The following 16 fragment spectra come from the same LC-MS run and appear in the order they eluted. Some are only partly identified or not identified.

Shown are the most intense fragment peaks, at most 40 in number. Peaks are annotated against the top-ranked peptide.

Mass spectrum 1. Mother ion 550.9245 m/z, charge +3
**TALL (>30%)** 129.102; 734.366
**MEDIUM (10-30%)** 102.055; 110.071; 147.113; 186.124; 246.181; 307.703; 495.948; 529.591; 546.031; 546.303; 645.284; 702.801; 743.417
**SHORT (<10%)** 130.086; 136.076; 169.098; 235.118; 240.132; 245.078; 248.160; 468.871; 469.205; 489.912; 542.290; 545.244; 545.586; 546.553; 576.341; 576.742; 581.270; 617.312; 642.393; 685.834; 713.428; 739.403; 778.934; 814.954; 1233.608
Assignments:
mz,ion
645.284,y(5)+
576.742,y(10)++
240.132,b(2)-H2O+
529.591,prec-CH4SO+++
545.244,prec-NH3+++
102.055,imm E
110.071,imm H
136.076,imm Y
First choice: KEQLGTEGYHEM[Oxidation]GR
Conf.: 60%
Alternatives: other - 40%

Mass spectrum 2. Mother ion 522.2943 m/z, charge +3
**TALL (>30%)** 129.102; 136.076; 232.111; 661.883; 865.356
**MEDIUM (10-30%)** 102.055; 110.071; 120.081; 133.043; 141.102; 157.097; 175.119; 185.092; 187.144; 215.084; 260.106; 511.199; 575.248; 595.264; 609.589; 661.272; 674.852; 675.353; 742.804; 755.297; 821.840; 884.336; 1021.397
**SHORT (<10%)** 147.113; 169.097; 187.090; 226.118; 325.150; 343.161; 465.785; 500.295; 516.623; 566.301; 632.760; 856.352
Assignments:
mz,ion
147.113,y(1)+ +K
500.295,y(9)++
566.301,b(5)+
129.102,y(1)-H2O+
226.118,b(2)-NH3+
516.623,prec-NH3+++
102.055,imm E
First choice: KNPPEPGKEILQSK
Conf.: 60%
Alternatives: other - 40%

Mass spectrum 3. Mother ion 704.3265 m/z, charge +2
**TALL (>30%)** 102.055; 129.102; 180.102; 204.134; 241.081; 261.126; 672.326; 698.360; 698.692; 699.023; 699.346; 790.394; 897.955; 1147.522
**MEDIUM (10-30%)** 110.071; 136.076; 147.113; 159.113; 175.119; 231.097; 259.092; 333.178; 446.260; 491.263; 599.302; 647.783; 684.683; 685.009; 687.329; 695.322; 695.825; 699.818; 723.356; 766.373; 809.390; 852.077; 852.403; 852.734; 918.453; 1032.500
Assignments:
mz,ion
147.113,y(1)+ +K
204.134,y(2)+ +G
333.178,y(3)+ +E
446.260,y(4)+ +L
790.394,y(7)+ +SEQ
918.453,y(8)+ +Q
1032.500,y(9)+ +N
1147.522,y(10)+ +D
647.783,y(11)++ +M[Oxidation]
261.126,b(2)+ +IM[Oxidation]
129.102,y(1)-H2O+
672.326,prec-CH4SO++
695.322,prec-H2O++
102.055,imm E
695.825,prec-H2O++ isotope
First choice: IM[Oxidation]DNQSEQLEGK
Conf.: 99%
Mods: oxidation on M2
Matched intensity: 48%
Bonds covered: 9 of 11
Order not fixed by the main ion series: S6-Q8

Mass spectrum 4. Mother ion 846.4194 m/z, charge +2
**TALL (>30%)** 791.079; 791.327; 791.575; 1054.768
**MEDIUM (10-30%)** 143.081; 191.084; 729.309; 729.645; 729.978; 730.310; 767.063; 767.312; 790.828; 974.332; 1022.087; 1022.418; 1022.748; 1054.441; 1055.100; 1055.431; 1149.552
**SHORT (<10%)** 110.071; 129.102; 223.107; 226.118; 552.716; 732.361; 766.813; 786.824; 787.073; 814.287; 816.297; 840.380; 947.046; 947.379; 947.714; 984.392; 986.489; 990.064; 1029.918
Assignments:
mz,ion
986.489,y(9)+
1149.552,y(10)+ +Y
732.361,y(13)++ +SQV
129.102,y(1)-H2O+
110.071,imm H
First choice: LDSQVYGDHTSQITK
Conf.: 60%
Alternatives: other - 40%

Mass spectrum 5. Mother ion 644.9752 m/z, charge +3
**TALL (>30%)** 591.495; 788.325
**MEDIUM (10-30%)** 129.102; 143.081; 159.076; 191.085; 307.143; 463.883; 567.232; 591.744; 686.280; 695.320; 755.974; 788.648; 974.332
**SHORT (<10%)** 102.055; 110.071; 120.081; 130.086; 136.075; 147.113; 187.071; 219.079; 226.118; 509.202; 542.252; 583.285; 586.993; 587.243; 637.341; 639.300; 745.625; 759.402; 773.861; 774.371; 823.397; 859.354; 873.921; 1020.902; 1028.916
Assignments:
mz,ion
147.113,y(1)+ +K
773.861,y(13)++
823.397,y(14)++ +V
873.921,y(15)++ +T
187.071,b(2)+ +DA
129.102,y(1)-H2O+
130.086,y(1)-NH3+
159.076,a(2)+
639.300,prec-NH3+++
102.055,imm E
136.075,imm Y
First choice: DATVNKMGEYKDYAAEK
Conf.: 90%
Mods: none
Matched intensity: 16%
Bonds covered: 4 of 16
Order not fixed by the main ion series: D1-A2, N5-E16

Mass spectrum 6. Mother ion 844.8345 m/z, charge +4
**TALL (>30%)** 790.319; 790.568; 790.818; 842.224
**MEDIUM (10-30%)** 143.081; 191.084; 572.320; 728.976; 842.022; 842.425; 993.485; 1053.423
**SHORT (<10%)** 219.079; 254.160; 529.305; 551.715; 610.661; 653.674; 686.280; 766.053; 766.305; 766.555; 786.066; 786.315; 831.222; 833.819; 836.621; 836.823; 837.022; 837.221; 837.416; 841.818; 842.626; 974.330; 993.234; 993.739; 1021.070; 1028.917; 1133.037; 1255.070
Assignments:
mz,ion
551.715,y(8)++
728.976,y(17)+++
1021.070,y(24)+++
766.053,y(24)++++
1053.423,y(25)+++ +P
790.319,y(25)++++
219.079,b(2)+ +SM
191.084,a(2)+
766.305,y(24)++++ isotope
766.555,y(24)++++ 2nd isotope
790.568,y(25)++++ isotope
790.818,y(25)++++ 2nd isotope
First choice: SMPPQC[Carbamidomethyl]SC[Carbamidomethyl]EDIRLNSC[Carbamidomethyl]HSDC[Carbamidomethyl]KSC[Carbamidomethyl]MC[Carbamidomethyl]TR
Conf.: 60%
Alternatives: other - 40%

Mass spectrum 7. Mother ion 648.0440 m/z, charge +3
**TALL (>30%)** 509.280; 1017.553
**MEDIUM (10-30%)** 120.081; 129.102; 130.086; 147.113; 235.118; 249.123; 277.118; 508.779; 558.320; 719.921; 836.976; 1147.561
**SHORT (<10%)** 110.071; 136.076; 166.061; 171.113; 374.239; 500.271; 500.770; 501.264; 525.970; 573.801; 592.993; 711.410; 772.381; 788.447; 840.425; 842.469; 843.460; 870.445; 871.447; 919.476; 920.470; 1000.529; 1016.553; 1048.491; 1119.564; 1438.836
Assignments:
mz,ion
147.113,y(1)+ +K
1438.836,y(12)+
719.921,y(12)++
788.447,y(13)++ +H
836.976,y(14)++ +P
558.320,y(14)+++
171.113,b(2)+ +LG
129.102,y(1)-H2O+
130.086,y(1)-NH3+
711.410,b(13)-H2O++
110.071,imm H
First choice: LGVPHPLQQNLNKDKIK
Conf.: 90%
Mods: none
Matched intensity: 26%
Bonds covered: 5 of 16
Order not fixed by the main ion series: L1-G2, P6-I16

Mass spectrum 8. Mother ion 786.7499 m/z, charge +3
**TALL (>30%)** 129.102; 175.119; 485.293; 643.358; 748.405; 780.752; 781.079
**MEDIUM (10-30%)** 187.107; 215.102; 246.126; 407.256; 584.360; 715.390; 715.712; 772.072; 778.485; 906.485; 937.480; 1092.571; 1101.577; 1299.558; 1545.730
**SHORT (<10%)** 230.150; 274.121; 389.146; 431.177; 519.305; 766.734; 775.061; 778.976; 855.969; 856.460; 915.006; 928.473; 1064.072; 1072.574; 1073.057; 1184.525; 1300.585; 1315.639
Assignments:
mz,ion
175.119,y(1)+ +R
485.293,y(4)+ +PGR
584.360,y(5)+ +V
407.256,y(7)++ +TK
915.006,y(17)++
1072.574,y(20)++ +TDV
748.405,y(21)+++ +V
215.102,b(2)+ +DV
431.177,b(4)+ +TD
1315.639,b(13)+
1545.730,b(15)+ +TE
937.480,b(18)++ +TKV
1092.571,b(21)++ +PGR
855.969,y(16)-NH3++
906.485,y(17)-NH3++
1064.072,y(20)-NH3++
928.473,b(18)-H2O++
187.107,a(2)+
780.752,prec-H2O+++
781.079,prec-NH3+++
230.150,internal TK
First choice: DVTDVTGDRGVTVTETKVPGRR
Conf.: 90%
Mods: none
Matched intensity: 67%
Bonds covered: 9 of 21
Order not fixed by the main ion series: T3-D4, T6-V13, T14-E15, T16-K17, P19-R21

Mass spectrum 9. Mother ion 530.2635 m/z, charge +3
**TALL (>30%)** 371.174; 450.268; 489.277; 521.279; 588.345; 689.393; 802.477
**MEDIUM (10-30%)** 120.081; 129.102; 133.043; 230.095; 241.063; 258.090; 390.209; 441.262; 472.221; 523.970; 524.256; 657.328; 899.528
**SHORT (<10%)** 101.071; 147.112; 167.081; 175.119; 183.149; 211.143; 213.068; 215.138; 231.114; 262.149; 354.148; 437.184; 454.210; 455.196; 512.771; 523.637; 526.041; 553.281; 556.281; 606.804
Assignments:
mz,ion
147.112,y(1)+ +K
556.281,y(9)++
606.804,y(10)++ +T
657.328,y(11)++ +T
129.102,y(1)-H2O+
101.071,a(1)+
524.256,prec-H2O+++
120.081,imm F
133.043,imm C(cam)
First choice: QFTTC[Carbamidomethyl]LSRYPTSK
Conf.: 90%
Mods: carbamidomethylation on C5
Matched intensity: 15%
Bonds covered: 4 of 12
Order not fixed by the main ion series: Q1-F2, C5-S12
Looks chimeric with: C[Carbamidomethyl]PLTVVQSR/2 at m/z 530.28, with y(1)+ 175.119, b(2)+ 258.090, y(2)+ 262.149, b(3)+ 371.174, y(3)+ 390.209, b(4)+ 472.221, y(4)+ 489.277, y(5)+ 588.345, y(6)+ 689.393, y(7)+ 802.477, y(8)+ 899.528

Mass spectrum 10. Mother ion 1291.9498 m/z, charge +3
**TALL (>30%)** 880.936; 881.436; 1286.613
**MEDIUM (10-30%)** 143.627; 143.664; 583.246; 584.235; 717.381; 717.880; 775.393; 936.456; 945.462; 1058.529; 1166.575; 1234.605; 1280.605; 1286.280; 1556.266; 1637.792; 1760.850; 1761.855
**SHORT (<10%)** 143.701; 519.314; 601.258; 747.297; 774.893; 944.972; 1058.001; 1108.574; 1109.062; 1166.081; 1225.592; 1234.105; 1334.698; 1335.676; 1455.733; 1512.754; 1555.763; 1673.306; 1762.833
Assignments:
mz,ion
519.314,y(5)+
1334.698,y(13)+
717.381,y(14)++ +V
774.893,y(15)++ +D
1760.850,y(17)+ +PD
880.936,y(17)++
944.972,y(18)++ +Q
1058.529,y(20)++ +NI
1234.105,y(23)++ +HDV
1555.763,y(29)++
601.258,b(6)+
936.456,y(18)-NH3++
1225.592,y(23)-NH3++
583.246,b(6)-H2O+
584.235,b(6)-NH3+
747.297,b(7)-NH3+
1286.280,prec-NH3+++
717.880,y(14)++ isotope
775.393,y(15)++ isotope
881.436,y(17)++ isotope
1286.613,prec-NH3+++ isotope
1761.855,y(17)+ isotope
First choice: EATNNAYSNTEVIHDVNIQPDDVSATGEVRDISATK
Conf.: 90%
Mods: none
Matched intensity: 64%
Bonds covered: 10 of 35
Order not fixed by the main ion series: E1-A6, S8-I13, H14-V16, N17-I18, P20-D21, S24-D31, I32-K36

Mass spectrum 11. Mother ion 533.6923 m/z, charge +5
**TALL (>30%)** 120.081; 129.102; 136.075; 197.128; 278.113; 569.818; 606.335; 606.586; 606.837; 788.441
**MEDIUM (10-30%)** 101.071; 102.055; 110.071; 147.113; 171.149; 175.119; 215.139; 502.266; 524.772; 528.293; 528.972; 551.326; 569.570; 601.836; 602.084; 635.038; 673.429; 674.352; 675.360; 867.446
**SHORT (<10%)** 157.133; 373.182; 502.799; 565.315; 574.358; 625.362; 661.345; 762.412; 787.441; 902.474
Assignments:
mz,ion
147.113,y(1)+ +K
574.358,y(5)+
673.429,y(6)+ +V
502.799,y(9)++ +PPH
551.326,y(10)++ +P
635.038,y(17)+++
129.102,y(1)-H2O+
528.293,b(4)-H2O+
373.182,b(6)-NH3++
102.055,a(1)+
215.139,a(2)+
101.071,imm Q
110.071,imm H
120.081,imm F
First choice: ELFRTDGEQVLKFPPPHVIQVSK
Conf.: 90%
Mods: none
Matched intensity: 37%
Bonds covered: 6 of 22
Order not fixed by the main ion series: E1-D6, G7-F13, P15-H17, I19-S22

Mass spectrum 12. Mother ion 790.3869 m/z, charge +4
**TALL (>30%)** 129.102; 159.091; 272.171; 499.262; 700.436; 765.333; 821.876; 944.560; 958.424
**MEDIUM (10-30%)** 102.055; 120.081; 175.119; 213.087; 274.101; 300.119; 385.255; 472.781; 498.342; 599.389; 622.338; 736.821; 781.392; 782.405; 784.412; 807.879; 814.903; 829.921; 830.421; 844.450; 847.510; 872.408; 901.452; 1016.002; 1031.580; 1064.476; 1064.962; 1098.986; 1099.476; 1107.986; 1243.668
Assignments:
mz,ion
175.119,y(1)+ +R
272.171,y(2)+ +P
385.255,y(3)+ +I
498.342,y(4)+ +I
599.389,y(5)+ +T
700.436,y(6)+ +T
847.510,y(7)+ +F
944.560,y(8)+ +P
472.781,y(8)++
1031.580,y(9)+ +S
1243.668,y(11)+ +PD
622.338,y(11)++
736.821,b(13)++
765.333,b(14)++ +G
821.876,b(15)++ +I
872.408,b(16)++ +T
958.424,b(18)++ +GD
1064.476,b(20)++ +PD
1107.986,b(21)++ +S
1098.986,b(21)-H2O++
1099.476,b(21)-NH3++
213.087,internal DP
274.101,internal DAS
300.119,internal PDS
102.055,imm E
120.081,imm F
First choice: RGFGHKEEEDASEGITGDPDSPFTTIIPR
Conf.: 90%
Mods: none
Matched intensity: 69%
Bonds covered: 14 of 28
Order not fixed by the main ion series: R1-E13, G17-D18, P19-D20

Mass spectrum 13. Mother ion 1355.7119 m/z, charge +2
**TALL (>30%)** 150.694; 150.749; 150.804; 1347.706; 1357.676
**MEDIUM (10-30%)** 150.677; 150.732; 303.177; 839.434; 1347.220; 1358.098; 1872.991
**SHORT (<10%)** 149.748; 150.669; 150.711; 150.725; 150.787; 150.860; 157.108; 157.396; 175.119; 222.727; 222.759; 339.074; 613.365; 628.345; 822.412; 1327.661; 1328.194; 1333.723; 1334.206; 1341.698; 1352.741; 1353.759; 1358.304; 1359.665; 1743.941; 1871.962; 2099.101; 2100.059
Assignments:
mz,ion
175.119,y(1)+ +R
303.177,y(3)+ +AG
628.345,y(6)+ +PVE
839.434,y(8)+ +PN
613.365,b(5)+
1352.741,b(13)+
1871.962,b(17)+
157.108,y(1)-H2O+
822.412,y(8)-NH3+
First choice: RIITEAVGGQVVEQYVEPNPVEAGR
Conf.: 90%
Mods: none
Matched intensity: 12%
Bonds covered: 6 of 24
Order not fixed by the main ion series: R1-E5, A6-E13, Q14-E17, P18-N19, P20-E22, A23-G24

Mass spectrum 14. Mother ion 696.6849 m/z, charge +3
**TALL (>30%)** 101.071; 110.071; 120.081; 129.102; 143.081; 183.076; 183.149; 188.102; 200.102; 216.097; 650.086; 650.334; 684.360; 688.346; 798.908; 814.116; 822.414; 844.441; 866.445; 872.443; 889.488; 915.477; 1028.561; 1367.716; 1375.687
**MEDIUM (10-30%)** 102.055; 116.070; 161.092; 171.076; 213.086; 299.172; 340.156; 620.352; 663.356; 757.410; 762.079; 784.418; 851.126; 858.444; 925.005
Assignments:
mz,ion
822.414,y(6)+
1375.687,y(11)+
688.346,y(11)++
200.102,b(2)+ +AQ
129.102,y(1)-H2O+
183.076,b(2)-NH3+
101.071,imm Q
110.071,imm H
120.081,imm F
First choice: AQISNAQPDDLIDFYHLK
Conf.: 60%
Alternatives: other - 40%
Looks chimeric with: NTQGVAGLGHAPISLPNQLASHFGLQR/4 at m/z 696.62, with b(2)+ 216.097, y(5)+ 620.352, y(6)+ 757.410, y(7)+ 844.441, y(8)+ 915.477, y(9)+ 1028.561, y(12)+ 1367.716

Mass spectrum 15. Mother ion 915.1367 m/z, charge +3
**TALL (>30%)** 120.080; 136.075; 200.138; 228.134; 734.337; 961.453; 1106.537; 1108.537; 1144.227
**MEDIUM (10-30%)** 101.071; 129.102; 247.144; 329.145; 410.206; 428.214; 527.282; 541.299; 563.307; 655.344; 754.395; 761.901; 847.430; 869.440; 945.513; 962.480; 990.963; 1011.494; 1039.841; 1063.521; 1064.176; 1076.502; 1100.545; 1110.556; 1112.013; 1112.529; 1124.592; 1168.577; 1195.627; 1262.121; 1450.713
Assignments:
mz,ion
734.337,y(6)+
847.430,y(7)+ +L
961.453,y(8)+ +N
1108.537,y(9)+ +F
329.145,b(4)+
428.214,b(5)+ +V
541.299,b(6)+ +L
655.344,b(7)+ +N
754.395,b(8)+ +V
869.440,b(9)+ +D
1124.592,b(12)+ +LAA
1195.627,b(13)+ +A
410.206,b(5)-H2O+
129.102,a(2)+
200.138,internal LN-CO
228.134,internal LN
120.080,imm F
First choice: VGGDVLNVDLAAAVNNLFNLPETMEK
Conf.: 90%
Mods: none
Matched intensity: 53%
Bonds covered: 12 of 25
Order not fixed by the main ion series: V1-D4, L10-A12, V14-L17, P21-K26

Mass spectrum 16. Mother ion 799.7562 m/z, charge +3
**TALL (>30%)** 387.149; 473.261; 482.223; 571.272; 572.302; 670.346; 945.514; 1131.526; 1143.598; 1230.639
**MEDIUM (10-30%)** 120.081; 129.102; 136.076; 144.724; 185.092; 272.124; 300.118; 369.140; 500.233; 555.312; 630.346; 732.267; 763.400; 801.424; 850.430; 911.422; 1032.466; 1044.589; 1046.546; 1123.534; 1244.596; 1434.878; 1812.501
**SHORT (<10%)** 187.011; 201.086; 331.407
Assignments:
mz,ion
763.400,y(7)+
850.430,y(8)+ +S
1046.546,y(10)+ +PV
1143.598,y(11)+ +P
572.302,y(11)++
1230.639,y(12)+ +S
185.092,b(2)+ +[Acetyl]-AA
300.118,b(3)+ +D
387.149,b(4)+ +S
500.233,b(5)+ +L
571.272,b(6)+ +A
670.346,b(7)+ +V
129.102,y(1)-H2O+
369.140,b(4)-H2O+
482.223,b(5)-H2O+
272.124,a(3)+
201.086,internal AE
120.081,imm F
First choice: [Acetyl]-AADSLAVLAEALSPPVSPGDFLSK
Conf.: 90%
Mods: acetylation on the N-terminus
Matched intensity: 59%
Bonds covered: 11 of 23
Order not fixed by the main ion series: A1-A2, L8-L12, P15-V16, P18-K24

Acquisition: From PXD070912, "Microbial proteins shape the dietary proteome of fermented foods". Metaproteomic survey of 17 fermented foods, each analysed in triplicate, to measure how much microbial protein contributes to the food proteome. This subset holds three tempeh runs. Conditions of this sample: material: tempeh; extract: SDS lysate, S-Trap tryptic peptides. enzyme=trypsin. The mass spectrometer used was Orbitrap Exploris 480, with HCD as the fragmentation method.